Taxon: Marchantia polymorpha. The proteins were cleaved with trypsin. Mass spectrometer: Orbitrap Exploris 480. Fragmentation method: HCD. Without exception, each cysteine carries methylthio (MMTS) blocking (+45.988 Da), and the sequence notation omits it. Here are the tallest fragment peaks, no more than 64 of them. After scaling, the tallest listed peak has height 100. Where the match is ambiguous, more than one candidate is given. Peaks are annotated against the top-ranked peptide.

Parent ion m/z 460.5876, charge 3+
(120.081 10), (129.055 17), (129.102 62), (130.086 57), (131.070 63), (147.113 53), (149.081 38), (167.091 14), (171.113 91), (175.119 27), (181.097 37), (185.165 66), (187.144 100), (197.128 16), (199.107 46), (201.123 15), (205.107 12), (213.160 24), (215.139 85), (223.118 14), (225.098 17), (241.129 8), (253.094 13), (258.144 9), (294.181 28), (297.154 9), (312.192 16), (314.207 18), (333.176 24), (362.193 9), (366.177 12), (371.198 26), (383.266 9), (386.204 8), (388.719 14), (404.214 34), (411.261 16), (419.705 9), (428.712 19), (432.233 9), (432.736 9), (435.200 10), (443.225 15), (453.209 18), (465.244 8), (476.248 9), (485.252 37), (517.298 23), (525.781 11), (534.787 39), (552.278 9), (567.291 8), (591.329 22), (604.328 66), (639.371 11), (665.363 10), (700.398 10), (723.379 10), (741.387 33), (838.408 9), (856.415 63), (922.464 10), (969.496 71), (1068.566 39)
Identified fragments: {"147.113": "y1", "333.176": "y3", "167.091": "y3++", "404.214": "y4", "517.298": "y5", "604.328": "y6", "741.387": "y7", "371.198": "y7++", "856.415": "y8", "428.712": "y8++", "969.496": "y9", "485.252": "y9++", "1068.566": "y10", "534.787": "y10++", "591.329": "y11++", "199.107": "b2", "312.192": "b3", "411.261": "b4", "639.371": "b6", "388.719": "b7++", "432.233": "b8++", "129.102": "y1-H2O", "130.086": "y1-NH3", "258.144": "y2-H2O", "386.204": "y4-H2O", "723.379": "y7-H2O", "362.193": "y7-H2O++", "838.408": "y8-H2O", "419.705": "y8-H2O++", "476.248": "y9-H2O++", "525.781": "y10-H2O++", "181.097": "b2-H2O", "294.181": "b3-H2O", "171.113": "a2", "383.266": "a4", "185.165": "LV-CO internal", "187.144": "TL-CO internal", "197.128": "TL-H2O internal", "201.123": "SI internal", "213.160": "LV internal", "215.139": "TL internal", "225.098": "HS internal", "253.094": "DH internal", "314.207": "TLV internal", "366.177": "IDH internal", "453.209": "IDHS internal", "465.244": "VIDH internal", "432.736": "b8++ isotope"}
Interpretation: PTLVIDHSIAGEK
P(correct): 0.99
Close rivals: none
Modified residues: none | Chemical formula: C61H102N16O20 | Calculated monoisotopic mass: 1378.7456 Da | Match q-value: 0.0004 | Taxon: Marchantia polymorpha | Neutral mass: 1378.741 Da